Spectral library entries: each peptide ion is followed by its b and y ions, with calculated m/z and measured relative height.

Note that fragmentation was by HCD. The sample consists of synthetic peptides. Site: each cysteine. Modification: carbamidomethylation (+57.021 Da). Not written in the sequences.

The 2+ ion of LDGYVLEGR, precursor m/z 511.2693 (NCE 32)
175.119 6 y1+
229.118 31 b2+
232.140 26 y2+
286.140 23 b3+
361.183 17 y3+
449.203 4 b4+
474.267 64 y4+
548.271 1 b5+
573.336 80 y5+
736.399 13 y6+
793.420 100 y7+
908.447 59 y8+

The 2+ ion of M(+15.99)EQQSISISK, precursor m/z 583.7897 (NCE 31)
147.113 21 y1+
234.145 100 y2+
277.085 43 b2+
347.229 24 y3+
405.144 41 b3+
434.261 98 y4+
533.202 13 b4+
547.345 23 y5+
634.377 72 y6+
762.436 64 y7+
890.494 66 y8+
1019.537 22 y9+

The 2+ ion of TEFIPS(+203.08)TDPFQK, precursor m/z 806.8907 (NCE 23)
147.113 1 y1+
231.098 28 b2+
378.166 100 b3+
491.250 44 b4+
519.293 19 y4+
561.769 12 y8++
588.303 1 b5+
618.311 4 y9++
634.320 2 y5+
735.367 1 y6+
1025.479 1 y7+
1122.531 65 y8+
1235.615 5 y9+
1382.684 3 y10+

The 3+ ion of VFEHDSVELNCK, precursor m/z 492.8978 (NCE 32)
147.113 18 y1+
247.144 12 b2+
257.126 2 b4++
267.639 5 y4++
307.143 100 y2+
314.640 10 b5++
358.156 9 b6++
421.186 88 y3+
513.246 7 b4+
534.270 70 y4+
551.253 82 y9++
615.775 12 y10++
628.273 19 b5+
663.313 69 y5+
689.309 37 y11++
715.305 43 b6+
762.381 9 y6+
814.373 10 b7+
849.413 18 y7+
943.416 8 b8+
964.440 28 y8+
1101.499 7 y9+

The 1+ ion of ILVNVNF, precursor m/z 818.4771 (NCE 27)
227.175 21 b2+
280.129 35 y2+
326.244 15 b3+
379.198 11 y3+
440.287 76 b4+
493.241 47 y4+
539.355 100 b5+
592.309 14 y5+
653.398 19 b6+

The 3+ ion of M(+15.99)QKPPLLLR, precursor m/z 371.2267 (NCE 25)
175.119 11 y1+
201.147 4 y3++
251.128 10 b4++
276.101 6 b2+
288.203 36 y2+
299.655 9 b5++
306.216 5 y5++
354.742 29 y6++
356.197 3 b6++
401.287 100 y3+
404.196 7 b3+
418.789 9 y7++
501.249 15 b4+
514.371 24 y4+
611.424 19 y5+
708.477 14 y6+
711.386 3 b6+

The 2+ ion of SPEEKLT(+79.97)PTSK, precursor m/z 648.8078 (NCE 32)
147.113 17 y1+
185.092 31 b2+
234.145 35 y2+
314.135 30 b3+
335.193 5 y3+
427.723 3 y7++
432.245 100 y4+
443.177 28 b4+
571.272 17 b5+
605.292 44 y10++
613.259 7 y5+
684.356 20 b6+
726.343 13 y6+
854.438 21 y7+
865.370 3 b7+
983.481 20 y8+
1112.523 16 y9+

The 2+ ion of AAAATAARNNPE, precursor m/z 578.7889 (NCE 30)
143.081 43 b2+
214.119 60 b3+
245.113 100 y2+
285.156 19 b4+
386.203 12 b5+
629.300 15 y5+
700.337 38 y6+
771.374 53 y7+
872.422 81 y8+
912.465 54 b10+
943.459 35 y9+
1014.496 21 y10+

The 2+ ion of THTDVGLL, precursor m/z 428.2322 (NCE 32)
132.102 100 y1+
239.114 57 b2+
245.186 8 y2+
340.162 16 b3+
455.188 29 b4+
554.257 11 b5+
611.278 72 b6+
724.362 15 b7+

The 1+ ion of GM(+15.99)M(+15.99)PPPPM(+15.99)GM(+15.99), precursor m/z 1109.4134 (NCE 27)
352.100 4 b3+
449.152 7 b4+
546.205 7 b5+
564.216 16 y5+
643.258 5 b6+
661.268 32 y6+
758.321 100 y7+
887.346 8 b8+
905.357 4 y8+

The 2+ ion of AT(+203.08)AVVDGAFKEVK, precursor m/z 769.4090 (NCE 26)
147.113 20 y1+
246.181 44 y2+
375.224 4 y3+
376.171 4 b2+
496.774 3 y9++
503.319 11 y4+
546.308 23 y10++
581.827 41 y11++
650.387 10 y5+
721.424 4 y6+
778.446 100 y7+
893.473 72 y8+
992.541 85 y9+
1091.609 30 y10+
1162.647 22 y11+
1292.637 10 b11+
1391.705 3 b12+

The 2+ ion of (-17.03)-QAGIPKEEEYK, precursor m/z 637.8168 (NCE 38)
147.113 40 y1+
183.076 17 b2+
240.098 2 b3+
310.176 53 y2+
353.182 9 b4+
354.190 1 b7++
413.203 5 y6++
439.219 13 y3+
461.729 53 y7++
518.271 3 y8++
568.261 23 y4+
697.304 44 y5+
707.372 5 b7+
825.399 32 y6+
836.415 6 b8+
922.452 100 y7+
965.457 3 b9+